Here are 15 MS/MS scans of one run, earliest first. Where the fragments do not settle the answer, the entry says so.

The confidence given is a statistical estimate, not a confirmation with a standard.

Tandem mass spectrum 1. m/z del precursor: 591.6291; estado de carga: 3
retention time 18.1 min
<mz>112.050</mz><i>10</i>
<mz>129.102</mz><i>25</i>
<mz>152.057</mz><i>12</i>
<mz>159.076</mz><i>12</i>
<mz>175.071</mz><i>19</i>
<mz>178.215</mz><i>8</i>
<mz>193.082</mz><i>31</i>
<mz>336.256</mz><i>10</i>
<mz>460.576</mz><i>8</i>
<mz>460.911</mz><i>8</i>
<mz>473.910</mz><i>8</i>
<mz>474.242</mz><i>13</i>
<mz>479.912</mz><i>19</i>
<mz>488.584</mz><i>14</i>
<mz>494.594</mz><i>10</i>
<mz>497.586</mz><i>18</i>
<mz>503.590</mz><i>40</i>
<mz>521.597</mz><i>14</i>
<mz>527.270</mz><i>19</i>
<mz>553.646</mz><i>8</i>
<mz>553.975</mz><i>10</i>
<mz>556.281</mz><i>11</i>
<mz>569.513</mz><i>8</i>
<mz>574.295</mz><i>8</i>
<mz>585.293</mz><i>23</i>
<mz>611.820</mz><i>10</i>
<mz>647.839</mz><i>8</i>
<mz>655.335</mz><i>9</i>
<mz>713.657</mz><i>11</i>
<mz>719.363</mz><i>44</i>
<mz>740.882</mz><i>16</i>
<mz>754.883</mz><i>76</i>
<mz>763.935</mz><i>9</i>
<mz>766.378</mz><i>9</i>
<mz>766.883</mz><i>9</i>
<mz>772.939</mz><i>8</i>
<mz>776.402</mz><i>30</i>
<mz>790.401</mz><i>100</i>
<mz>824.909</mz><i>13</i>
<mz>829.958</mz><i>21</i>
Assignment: not identified

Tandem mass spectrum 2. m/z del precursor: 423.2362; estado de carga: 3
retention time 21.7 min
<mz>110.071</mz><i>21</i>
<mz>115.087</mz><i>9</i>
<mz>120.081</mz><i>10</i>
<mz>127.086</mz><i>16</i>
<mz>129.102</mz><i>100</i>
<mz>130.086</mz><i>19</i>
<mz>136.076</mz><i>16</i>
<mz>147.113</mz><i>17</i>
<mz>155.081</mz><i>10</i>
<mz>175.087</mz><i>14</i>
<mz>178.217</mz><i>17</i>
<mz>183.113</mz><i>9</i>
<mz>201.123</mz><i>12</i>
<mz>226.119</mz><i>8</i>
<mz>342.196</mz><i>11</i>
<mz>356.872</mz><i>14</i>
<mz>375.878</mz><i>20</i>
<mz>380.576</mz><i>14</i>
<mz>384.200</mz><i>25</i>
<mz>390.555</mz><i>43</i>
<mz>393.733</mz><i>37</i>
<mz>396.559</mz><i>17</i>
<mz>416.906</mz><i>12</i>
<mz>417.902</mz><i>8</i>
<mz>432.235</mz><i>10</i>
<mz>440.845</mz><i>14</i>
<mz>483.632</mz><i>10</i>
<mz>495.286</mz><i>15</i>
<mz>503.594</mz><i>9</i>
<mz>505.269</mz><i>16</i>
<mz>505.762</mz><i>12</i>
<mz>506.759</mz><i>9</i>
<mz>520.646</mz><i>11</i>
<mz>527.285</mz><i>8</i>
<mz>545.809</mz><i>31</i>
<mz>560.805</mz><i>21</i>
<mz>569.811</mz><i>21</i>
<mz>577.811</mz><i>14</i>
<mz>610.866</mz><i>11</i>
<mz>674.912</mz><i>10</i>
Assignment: no peptide assigned

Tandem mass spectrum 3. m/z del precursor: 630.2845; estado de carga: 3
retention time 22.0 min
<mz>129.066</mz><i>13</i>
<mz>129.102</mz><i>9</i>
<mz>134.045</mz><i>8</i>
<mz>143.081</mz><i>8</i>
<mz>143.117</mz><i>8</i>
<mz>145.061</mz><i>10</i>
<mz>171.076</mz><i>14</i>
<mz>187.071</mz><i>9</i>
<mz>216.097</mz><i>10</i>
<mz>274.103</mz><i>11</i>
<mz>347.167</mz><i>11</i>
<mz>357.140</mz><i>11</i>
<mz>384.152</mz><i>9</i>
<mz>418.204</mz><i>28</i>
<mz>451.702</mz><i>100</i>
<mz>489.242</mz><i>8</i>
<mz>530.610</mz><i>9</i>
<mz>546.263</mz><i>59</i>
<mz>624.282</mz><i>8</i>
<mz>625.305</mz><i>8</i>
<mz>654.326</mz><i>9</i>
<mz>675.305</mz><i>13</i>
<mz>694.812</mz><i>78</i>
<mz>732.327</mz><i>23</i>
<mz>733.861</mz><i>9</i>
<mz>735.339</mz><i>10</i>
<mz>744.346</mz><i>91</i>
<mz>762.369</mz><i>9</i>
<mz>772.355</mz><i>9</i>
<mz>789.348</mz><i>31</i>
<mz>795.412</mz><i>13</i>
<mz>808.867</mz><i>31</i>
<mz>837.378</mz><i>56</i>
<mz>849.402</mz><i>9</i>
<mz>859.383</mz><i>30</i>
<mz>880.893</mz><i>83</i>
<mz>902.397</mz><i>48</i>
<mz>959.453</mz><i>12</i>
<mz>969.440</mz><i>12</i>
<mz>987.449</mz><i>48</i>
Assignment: no peptide assigned

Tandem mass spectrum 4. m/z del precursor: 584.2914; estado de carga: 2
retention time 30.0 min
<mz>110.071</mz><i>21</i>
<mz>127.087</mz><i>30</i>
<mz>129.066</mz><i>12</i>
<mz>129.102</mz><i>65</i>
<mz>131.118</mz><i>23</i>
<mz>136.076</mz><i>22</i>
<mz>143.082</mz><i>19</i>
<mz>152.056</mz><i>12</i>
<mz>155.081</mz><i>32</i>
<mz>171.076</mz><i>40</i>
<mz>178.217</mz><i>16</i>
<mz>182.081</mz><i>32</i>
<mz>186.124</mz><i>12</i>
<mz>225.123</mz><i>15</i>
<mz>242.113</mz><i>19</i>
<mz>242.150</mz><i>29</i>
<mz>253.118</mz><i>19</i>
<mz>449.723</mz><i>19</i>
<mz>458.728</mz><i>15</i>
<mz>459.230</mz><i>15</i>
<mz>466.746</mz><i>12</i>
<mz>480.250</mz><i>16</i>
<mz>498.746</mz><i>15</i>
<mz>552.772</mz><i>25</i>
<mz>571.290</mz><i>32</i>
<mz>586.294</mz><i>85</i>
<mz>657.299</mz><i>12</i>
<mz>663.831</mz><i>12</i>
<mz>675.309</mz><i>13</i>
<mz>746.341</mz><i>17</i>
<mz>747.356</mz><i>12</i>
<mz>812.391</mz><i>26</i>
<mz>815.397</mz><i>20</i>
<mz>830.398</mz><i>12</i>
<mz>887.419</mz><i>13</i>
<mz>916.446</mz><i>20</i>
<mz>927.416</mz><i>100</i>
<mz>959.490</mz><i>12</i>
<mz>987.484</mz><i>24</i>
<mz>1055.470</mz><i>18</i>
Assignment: no confident match

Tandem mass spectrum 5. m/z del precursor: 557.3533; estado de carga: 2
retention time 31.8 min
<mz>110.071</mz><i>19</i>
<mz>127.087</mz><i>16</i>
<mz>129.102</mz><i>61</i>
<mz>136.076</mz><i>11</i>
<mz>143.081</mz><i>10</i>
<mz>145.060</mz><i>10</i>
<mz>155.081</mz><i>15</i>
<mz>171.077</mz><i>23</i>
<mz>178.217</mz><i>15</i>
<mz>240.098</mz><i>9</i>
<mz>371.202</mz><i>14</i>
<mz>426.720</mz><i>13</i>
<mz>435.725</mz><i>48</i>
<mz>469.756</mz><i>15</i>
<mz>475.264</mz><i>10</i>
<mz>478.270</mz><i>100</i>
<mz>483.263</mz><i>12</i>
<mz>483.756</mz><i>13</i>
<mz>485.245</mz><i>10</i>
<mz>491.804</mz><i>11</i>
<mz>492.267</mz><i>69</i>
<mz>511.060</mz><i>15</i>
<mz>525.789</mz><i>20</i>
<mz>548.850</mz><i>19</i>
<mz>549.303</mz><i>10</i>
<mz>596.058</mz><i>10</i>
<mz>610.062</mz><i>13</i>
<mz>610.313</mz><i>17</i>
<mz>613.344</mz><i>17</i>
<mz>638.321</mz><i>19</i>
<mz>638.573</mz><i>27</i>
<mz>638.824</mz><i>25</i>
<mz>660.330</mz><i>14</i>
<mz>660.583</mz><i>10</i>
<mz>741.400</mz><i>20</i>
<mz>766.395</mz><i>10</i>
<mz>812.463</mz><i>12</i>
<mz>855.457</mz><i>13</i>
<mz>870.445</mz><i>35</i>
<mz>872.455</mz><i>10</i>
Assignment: none found

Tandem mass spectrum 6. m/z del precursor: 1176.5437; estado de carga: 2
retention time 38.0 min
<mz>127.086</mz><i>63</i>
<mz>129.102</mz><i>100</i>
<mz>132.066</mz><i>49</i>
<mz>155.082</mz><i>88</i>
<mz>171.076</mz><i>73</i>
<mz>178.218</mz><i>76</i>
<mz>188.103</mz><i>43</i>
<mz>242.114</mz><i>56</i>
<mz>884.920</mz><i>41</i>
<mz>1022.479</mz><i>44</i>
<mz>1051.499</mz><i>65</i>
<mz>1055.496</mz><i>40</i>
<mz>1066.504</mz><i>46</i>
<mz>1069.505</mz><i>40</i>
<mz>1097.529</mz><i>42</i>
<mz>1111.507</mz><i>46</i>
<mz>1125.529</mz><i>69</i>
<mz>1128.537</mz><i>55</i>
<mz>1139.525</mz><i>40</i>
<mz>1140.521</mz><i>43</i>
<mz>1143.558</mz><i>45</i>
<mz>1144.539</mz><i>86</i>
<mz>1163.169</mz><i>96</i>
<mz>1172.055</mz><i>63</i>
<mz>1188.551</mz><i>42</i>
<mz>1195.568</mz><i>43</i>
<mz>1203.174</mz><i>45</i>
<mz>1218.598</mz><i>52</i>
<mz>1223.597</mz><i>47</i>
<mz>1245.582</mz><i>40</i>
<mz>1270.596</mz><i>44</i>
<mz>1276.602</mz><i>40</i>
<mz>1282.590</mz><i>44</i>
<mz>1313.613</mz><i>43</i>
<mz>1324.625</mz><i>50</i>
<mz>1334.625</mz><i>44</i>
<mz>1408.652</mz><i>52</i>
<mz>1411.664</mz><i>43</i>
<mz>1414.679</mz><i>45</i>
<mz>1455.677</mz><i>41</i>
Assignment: no confident match

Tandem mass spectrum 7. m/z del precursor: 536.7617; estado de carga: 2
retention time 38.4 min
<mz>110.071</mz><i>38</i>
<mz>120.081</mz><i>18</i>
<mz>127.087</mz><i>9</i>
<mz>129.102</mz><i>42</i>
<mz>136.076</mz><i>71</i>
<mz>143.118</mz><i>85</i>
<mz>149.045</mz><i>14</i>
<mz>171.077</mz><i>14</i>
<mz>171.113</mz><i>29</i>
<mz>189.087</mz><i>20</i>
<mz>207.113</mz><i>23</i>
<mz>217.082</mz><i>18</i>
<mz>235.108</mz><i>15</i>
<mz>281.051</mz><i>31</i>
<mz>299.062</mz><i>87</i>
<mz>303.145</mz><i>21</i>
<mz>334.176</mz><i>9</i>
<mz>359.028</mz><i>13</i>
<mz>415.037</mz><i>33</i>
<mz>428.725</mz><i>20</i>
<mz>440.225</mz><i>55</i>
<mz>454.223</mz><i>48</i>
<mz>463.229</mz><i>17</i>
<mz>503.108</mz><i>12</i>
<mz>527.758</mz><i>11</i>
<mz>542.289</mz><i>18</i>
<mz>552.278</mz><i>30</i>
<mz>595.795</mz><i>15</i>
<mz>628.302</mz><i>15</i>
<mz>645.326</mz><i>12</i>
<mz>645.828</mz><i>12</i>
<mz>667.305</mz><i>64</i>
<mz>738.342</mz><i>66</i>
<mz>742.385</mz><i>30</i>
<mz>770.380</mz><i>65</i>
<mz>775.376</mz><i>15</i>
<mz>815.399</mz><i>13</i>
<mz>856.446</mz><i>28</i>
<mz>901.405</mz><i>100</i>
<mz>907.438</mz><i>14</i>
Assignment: SESGPRGVHF, probability 0.50
Ions assigned: 303.15 is y2; 856.45 is y8; 428.73 is y8^2+; 217.08 is b2; 770.38 is b8; 907.44 is b9; 454.22 is b9^2+; 189.09 is a2; 742.39 is a8; 527.76 is precursor-H2O^2+; 110.07 is immonium H; 120.08 is immonium F
Another precursor seems to contribute: AVYADSGNFK [z=2] - 171.11 is b2; 334.18 is b3; 552.28 is y5; 667.31 is y6; 738.34 is y7; 901.41 is y8

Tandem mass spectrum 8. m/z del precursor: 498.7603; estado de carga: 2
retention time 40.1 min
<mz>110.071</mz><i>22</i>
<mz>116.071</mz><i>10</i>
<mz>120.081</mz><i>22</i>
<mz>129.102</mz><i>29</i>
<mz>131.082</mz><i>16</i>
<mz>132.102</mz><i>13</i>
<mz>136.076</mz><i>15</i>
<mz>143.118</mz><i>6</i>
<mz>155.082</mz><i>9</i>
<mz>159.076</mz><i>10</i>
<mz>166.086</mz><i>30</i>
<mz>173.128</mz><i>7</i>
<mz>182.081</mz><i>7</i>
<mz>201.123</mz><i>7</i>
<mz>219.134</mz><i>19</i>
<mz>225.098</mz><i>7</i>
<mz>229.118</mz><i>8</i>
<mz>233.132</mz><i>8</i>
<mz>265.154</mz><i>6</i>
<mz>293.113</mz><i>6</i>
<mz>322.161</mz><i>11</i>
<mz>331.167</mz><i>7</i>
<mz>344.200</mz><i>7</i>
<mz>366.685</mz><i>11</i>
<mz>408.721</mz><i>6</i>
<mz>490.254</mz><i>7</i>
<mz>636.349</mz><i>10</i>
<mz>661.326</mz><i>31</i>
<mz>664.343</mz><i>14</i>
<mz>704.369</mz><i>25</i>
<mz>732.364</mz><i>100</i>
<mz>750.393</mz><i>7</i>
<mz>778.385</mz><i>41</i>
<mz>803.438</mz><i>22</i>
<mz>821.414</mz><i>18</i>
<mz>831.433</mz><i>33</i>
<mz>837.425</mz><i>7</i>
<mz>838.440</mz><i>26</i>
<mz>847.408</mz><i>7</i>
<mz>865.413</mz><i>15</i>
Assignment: SAYRSVNSL, probability 0.85
Intensity explained: 34%
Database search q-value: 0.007
Protein match: Fatty acid CoA ligase Acsl3 (ACSL3, O95573)
Residues: 66-74
Ions assigned: 132.10 is y1; 219.13 is y2; 838.44 is y7; 159.08 is b2; 664.34 is b6; 778.39 is b7; 865.41 is b8; 201.12 is y2-H2O; 821.41 is y7-NH3; 847.41 is b8-H2O; 131.08 is a2; 636.35 is a6; 750.39 is a7; 837.43 is a8; 136.08 is immonium Y

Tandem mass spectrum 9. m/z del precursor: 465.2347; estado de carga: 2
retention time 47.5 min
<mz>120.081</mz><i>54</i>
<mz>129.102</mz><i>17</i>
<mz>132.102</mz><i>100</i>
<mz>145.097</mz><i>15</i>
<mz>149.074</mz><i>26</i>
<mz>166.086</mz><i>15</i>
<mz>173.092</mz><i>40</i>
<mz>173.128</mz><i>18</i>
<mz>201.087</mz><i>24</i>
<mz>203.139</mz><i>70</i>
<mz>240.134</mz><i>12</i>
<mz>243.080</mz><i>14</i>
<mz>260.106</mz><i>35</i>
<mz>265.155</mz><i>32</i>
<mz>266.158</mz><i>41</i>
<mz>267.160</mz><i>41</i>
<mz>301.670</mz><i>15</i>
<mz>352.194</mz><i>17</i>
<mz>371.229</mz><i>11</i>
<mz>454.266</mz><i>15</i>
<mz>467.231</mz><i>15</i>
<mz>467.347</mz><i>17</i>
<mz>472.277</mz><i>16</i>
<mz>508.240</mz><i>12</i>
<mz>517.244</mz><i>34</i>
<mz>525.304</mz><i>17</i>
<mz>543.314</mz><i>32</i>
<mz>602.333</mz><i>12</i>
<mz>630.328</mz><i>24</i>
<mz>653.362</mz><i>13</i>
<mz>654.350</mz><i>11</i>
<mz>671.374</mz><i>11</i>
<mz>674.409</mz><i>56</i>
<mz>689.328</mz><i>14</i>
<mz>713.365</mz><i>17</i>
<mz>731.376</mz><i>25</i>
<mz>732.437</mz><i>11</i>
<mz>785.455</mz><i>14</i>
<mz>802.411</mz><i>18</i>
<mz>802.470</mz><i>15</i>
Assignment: unknown

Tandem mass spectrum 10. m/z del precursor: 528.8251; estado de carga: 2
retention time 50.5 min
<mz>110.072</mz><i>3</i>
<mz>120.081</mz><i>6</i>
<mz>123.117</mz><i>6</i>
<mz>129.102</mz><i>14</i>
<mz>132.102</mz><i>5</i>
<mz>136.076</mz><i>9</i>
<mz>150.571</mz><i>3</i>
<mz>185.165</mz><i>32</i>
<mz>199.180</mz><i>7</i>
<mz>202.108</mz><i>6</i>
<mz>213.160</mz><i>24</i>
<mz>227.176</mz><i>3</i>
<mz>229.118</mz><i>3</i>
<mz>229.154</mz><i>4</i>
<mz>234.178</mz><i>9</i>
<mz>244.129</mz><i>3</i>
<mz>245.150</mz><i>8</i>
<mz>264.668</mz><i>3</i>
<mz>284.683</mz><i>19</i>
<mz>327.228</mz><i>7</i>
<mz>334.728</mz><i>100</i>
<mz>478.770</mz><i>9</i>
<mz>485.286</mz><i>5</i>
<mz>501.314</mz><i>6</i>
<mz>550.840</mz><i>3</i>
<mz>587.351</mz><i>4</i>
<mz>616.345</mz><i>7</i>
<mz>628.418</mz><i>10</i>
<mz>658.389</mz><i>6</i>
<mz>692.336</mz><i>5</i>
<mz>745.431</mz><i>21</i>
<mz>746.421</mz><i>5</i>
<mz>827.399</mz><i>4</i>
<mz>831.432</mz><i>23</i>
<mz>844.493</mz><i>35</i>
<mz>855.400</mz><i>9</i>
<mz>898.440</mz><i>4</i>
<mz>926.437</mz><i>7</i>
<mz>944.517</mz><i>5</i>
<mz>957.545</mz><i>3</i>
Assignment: VIVSATRTPI, probability 0.98
Intensity explained: 25%
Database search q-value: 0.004
Protein match: Acetyl-CoA acetyltransferase, mitochondrial (ACAT1, P24752)
Residues: 43-52
Ions assigned: 132.10 is y1; 229.15 is y2; 587.35 is y5; 658.39 is y6; 844.49 is y8; 213.16 is b2; 185.17 is a2

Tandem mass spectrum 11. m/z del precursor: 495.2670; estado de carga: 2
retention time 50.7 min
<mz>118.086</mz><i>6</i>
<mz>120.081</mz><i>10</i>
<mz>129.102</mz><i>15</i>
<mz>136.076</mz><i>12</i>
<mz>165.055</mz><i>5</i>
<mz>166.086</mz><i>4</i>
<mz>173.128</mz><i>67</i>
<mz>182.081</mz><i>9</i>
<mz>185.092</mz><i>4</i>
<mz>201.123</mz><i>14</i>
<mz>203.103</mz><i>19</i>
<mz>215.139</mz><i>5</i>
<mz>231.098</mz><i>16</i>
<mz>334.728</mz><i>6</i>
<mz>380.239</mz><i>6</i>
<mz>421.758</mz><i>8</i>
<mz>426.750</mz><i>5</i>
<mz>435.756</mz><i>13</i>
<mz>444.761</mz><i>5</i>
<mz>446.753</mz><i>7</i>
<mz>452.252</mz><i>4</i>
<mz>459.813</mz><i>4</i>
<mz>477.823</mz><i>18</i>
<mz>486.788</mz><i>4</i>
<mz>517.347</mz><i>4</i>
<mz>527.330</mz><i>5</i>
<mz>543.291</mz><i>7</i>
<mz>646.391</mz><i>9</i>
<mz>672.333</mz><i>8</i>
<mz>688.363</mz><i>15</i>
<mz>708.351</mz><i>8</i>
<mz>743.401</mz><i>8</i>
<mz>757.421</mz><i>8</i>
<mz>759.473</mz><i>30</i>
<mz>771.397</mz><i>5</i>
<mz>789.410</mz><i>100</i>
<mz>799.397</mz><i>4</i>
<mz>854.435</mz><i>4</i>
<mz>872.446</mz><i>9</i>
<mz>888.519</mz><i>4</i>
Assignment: no peptide assigned

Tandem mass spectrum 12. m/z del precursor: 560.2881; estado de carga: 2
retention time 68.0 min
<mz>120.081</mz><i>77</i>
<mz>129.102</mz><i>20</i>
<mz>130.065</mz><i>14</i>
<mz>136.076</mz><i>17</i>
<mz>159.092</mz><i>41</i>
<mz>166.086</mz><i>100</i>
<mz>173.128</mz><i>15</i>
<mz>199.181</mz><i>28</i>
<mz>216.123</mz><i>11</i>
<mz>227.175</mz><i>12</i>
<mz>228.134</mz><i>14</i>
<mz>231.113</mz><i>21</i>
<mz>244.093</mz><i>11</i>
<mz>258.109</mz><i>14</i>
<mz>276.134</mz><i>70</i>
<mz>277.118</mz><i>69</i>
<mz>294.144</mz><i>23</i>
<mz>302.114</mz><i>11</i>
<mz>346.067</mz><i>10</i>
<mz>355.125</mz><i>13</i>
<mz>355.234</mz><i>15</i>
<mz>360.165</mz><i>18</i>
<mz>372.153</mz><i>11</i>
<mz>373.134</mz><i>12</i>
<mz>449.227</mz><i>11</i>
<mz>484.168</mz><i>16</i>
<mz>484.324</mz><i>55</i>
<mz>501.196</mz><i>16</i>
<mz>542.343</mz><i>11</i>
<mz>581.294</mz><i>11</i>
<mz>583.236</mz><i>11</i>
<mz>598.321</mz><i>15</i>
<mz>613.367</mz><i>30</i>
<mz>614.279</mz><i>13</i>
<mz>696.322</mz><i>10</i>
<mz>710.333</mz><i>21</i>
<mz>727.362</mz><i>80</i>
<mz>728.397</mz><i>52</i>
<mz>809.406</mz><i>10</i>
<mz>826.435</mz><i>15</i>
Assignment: LLQENEVQF, probability 0.95
Intensity explained: 62%
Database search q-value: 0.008
Protein match: Fibrinogen-like protein 1 (FGL1, Q08830)
Residues: 54-62
Ions assigned: 166.09 is y1; 294.14 is y2; 227.18 is b2; 355.23 is b3; 598.32 is b5; 727.36 is b6; 826.44 is b7; 276.13 is y2-H2O; 277.12 is y2-NH3; 581.29 is b5-NH3; 710.33 is b6-NH3; 809.41 is b7-NH3; 199.18 is a2; 228.13 is internal VQ; 244.09 is internal EN; 258.11 is internal QE; 355.13 is internal ENE-H2O; 372.15 is internal QEN; 373.13 is internal ENE; 501.20 is internal QENE; 120.08 is immonium F

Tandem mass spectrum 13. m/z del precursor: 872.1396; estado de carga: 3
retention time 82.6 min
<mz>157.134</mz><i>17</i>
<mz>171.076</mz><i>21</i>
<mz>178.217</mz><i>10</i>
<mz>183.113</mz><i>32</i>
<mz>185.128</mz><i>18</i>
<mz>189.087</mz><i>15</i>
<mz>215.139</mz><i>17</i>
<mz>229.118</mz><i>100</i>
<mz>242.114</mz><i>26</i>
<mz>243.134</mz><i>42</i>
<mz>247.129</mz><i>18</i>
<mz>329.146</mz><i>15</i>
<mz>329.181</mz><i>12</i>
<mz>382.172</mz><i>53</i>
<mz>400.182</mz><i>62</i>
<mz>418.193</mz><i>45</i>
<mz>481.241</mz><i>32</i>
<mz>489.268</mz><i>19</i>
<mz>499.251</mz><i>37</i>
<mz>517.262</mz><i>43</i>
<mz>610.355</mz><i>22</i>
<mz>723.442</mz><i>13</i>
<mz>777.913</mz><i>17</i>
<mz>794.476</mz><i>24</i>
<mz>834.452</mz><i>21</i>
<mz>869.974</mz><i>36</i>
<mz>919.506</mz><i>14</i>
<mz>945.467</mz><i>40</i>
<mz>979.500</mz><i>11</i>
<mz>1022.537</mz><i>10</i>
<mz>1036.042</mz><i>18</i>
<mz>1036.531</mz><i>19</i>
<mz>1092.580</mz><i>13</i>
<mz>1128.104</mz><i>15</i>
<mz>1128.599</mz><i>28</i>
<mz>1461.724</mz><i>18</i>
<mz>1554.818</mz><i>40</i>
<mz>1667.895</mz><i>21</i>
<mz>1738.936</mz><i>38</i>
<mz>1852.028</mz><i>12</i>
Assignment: no confident match

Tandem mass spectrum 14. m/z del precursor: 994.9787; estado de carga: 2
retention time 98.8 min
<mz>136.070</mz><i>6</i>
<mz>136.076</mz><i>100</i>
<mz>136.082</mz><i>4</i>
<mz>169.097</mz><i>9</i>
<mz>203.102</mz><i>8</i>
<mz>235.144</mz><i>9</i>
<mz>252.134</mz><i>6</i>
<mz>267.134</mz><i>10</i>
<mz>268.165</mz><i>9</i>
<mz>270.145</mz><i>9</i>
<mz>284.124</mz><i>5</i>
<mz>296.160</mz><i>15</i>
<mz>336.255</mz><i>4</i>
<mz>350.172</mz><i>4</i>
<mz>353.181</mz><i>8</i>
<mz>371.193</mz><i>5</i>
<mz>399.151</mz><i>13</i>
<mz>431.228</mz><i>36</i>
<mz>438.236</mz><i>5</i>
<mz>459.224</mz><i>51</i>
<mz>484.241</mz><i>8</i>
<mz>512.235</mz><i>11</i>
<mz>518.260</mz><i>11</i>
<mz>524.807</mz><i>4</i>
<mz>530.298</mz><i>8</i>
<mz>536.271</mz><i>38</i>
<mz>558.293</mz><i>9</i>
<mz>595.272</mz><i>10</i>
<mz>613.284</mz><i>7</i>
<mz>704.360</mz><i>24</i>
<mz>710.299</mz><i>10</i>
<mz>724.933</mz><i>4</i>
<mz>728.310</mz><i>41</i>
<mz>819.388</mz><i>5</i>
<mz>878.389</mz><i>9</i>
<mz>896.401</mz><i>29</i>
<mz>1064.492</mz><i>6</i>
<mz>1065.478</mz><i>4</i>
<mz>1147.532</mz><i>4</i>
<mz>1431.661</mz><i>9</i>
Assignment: none found

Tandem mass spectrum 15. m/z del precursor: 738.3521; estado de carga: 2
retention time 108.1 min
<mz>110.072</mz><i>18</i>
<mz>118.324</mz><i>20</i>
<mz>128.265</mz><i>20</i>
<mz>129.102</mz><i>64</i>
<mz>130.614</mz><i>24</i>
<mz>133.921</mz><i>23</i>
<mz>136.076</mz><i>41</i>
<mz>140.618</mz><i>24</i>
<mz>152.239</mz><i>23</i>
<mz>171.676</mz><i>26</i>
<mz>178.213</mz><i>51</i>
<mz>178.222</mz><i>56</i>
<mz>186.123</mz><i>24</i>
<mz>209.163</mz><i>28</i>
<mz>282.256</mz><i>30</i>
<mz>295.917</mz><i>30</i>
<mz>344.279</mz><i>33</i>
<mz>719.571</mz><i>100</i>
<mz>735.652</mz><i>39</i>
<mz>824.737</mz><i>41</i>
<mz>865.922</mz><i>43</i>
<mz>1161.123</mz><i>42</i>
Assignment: no reliable match

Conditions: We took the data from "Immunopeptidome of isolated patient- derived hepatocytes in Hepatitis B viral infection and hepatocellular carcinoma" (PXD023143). Source species: Homo sapiens. The sample: extract: HLA-I bound peptides (immunoprecipitation). No protease was added before measurement. Note that the data were acquired on Orbitrap Fusion Lumos with HCD fragmentation.